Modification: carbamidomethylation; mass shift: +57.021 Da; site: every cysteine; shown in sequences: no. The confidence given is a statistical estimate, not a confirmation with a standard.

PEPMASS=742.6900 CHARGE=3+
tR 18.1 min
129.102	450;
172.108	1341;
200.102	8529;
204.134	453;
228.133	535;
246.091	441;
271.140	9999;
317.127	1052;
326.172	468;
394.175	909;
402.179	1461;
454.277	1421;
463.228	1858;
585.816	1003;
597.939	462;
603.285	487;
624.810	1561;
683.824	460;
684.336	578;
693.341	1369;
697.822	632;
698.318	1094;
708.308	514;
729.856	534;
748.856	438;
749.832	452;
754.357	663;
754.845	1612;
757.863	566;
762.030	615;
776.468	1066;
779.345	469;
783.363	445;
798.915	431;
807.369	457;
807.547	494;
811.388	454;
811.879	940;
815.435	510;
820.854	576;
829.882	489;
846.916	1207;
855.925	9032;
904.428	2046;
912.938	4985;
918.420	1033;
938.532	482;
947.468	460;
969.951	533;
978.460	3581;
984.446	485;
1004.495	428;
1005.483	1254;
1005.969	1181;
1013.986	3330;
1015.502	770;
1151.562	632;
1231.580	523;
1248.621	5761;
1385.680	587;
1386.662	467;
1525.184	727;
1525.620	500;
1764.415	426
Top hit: [Carbamyl]-GVAMNPVEHPFGGGNHQHIGK (0.99)
Modified residues: carbamylation on the N-terminus
Formula: C96H144N32O28S
Theoretical neutral mass: 2225.0549 Da
Precursor mass error: -3.0 ppm
Intensity explained: 70%
Backbone bonds with an ion: 12 of 20
Precursor neutral mass: 2225.048 Da
Ions assigned:
b3	271.140
y16^2	855.925
b2	200.102
y12	1248.621
y17^2	912.938
y19^2	1013.986
y17-NH3^2	904.428
int(PVEH)	463.228
y12^2	624.810
b4	402.179
y4	454.277
y13^2	693.341
a2	172.108
y19-NH3^2	1005.483
y16-H2O^2	846.916
int(AMN)	317.127
y11	1151.562
y13	1385.680
y14^2	757.863
y18-NH3^2	969.951
y12-NH3	1231.580
int(PVE)	326.172
y9	947.468
y2	204.134
y1-H2O	129.102
int(MN)	246.091
y14-H2O^2	748.856
y10	1004.495

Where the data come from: Sample source (organism): Homo sapiens. Sample details: run type: fraction series; strain: HEK293; material: cells; fraction: 18. The digest was prepared with trypsin. Precursor fragmentation: HCD.